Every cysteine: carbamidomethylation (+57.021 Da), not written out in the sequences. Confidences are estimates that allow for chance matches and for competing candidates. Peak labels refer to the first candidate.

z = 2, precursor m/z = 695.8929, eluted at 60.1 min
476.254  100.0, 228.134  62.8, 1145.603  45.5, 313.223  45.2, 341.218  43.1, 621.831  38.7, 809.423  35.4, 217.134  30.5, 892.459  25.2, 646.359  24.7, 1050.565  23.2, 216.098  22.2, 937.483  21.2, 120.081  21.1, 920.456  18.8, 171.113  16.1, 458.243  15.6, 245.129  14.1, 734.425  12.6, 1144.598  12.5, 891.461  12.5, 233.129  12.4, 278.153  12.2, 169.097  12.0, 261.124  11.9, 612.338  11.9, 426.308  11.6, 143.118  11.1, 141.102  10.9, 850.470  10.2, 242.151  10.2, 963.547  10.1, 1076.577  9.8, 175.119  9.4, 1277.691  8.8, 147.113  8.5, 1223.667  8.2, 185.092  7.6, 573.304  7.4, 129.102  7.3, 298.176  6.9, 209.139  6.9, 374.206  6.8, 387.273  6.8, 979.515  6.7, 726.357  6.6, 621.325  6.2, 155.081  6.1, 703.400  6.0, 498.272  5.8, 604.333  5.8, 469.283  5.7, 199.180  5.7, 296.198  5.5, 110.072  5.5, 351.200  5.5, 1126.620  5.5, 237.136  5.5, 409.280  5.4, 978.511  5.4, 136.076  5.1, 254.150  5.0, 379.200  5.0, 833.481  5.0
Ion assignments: 129.10 (y1-H2O), 136.08 (Y immonium), 143.12 (a2), 147.11 (y1), 171.11 (b2), 228.13 (b3), 242.15 (internal-LQ), 261.12 (y2-NH3), 278.15 (y2), 313.22 (a4), 341.22 (b4), 379.20 (y3), 458.24 (y4-H2O), 476.25 (y4), 646.36 (y6), 809.42 (y7), 920.46 (y8-NH3), 937.48 (y8), 1050.57 (y9), 1277.69 (y12)
Peptide call: IGGLLQYGIPTMK (0.99)
Formula: C64H107N15O17S
Calculated mass: 1389.7690 Da
Mass error: +1.6 ppm
Intensity explained: 50%
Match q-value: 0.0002
Precursor neutral mass: 1389.771 Da
Stretches of unproven order: G8-I9

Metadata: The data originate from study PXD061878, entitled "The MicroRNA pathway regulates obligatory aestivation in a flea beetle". Taxon: Psylliodes chrysocephalus. Protease for the digest: trypsin. Fragment spectra were generated by HCD and measured on Q Exactive.